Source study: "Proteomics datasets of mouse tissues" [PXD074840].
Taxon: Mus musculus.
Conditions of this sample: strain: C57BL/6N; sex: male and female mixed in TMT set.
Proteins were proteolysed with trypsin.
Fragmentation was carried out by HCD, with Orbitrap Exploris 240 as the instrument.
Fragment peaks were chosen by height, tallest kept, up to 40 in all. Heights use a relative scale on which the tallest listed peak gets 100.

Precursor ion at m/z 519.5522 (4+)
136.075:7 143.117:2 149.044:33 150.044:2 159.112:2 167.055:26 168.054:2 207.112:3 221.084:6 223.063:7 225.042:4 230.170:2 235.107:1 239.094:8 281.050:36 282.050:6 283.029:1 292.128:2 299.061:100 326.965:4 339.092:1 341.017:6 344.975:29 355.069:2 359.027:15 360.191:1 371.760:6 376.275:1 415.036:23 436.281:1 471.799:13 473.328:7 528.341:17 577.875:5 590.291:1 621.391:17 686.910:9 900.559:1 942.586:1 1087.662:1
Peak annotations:
- y(1), 376.275
- y(2), 473.328
- y(4)^2, 371.760
- y(5)^2, 436.281
- y(6), 942.586
- y(6)^2, 471.799
- y(7)^2, 528.341
- y(8)^2, 577.875
- y(9)^2, 621.391
- y(10)^2, 686.910
- b(2), 235.107
- b(3), 292.128
- b(6), 590.291
- a(2), 207.112
- immonium Y, 136.075
- cleaved tag, 230.170
Proposed peptides:
1. YAGLQGLMSVLAEIRPK(tmt) (confidence 99%)
Chemical formula: C91[13C]4H160N23[15N]O25S
Calculated monoisotopic mass: 2074.1812 Da
Precursor error: -0.7 ppm
Explained intensity: 23%
Bonds covered: 12 of 16
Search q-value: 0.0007
Precursor neutral mass: 2074.180 Da
Residues the ladder does not order: Y1-A2, L4-G6, I14-R15